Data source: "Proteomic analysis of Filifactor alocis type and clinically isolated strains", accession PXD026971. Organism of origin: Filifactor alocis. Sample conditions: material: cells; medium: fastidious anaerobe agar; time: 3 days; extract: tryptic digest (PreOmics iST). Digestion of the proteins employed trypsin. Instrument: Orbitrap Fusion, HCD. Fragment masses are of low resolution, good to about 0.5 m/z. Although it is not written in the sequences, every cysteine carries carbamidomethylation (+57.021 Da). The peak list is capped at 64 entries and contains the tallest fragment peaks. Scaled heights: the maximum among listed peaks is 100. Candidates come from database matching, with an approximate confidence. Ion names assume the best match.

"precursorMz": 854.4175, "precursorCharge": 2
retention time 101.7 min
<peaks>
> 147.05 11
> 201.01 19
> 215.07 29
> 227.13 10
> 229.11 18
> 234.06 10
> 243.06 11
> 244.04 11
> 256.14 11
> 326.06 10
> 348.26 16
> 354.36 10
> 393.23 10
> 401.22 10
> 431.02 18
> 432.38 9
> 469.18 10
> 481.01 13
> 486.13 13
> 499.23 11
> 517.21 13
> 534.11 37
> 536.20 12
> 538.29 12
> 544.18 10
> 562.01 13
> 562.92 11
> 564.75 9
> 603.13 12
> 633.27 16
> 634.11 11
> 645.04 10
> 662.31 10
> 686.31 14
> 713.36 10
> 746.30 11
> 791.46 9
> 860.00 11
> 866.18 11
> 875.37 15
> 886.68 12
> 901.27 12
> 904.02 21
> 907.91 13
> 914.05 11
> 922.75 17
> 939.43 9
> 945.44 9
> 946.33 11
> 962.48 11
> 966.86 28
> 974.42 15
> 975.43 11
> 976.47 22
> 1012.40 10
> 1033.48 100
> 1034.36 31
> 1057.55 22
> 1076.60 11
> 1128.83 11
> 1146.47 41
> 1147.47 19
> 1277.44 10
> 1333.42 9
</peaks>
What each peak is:
y_1 147.05
y_2 234.06
y_3 348.26
y_4 534.11
y_5 633.27
y_6 746.30
y_7 875.37
y_8 976.47
y_9 1033.48
y_10 1146.47
y_11 1277.44
b_2 229.11
b_4 431.02
b_5 562.01
b_9 962.48
b_5-H2O 544.18
b_10-H2O 1057.55
a_2 201.01
y_4-NH3 or y_9 2+ 517.21
y_9 M+1 1034.36
y_10 M+1 1147.47
What it could be: {"DLSDMLGTEIVWNSK": "99%"}
Chemical formula: C74H118N18O26S
Error: +1.1 ppm
Bond coverage: 12 of 14
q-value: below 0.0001
Protein match: SCP-like protein (HMPREF0389_00607, D6GPI7)
Location: 145-159
Organism: Filifactor alocis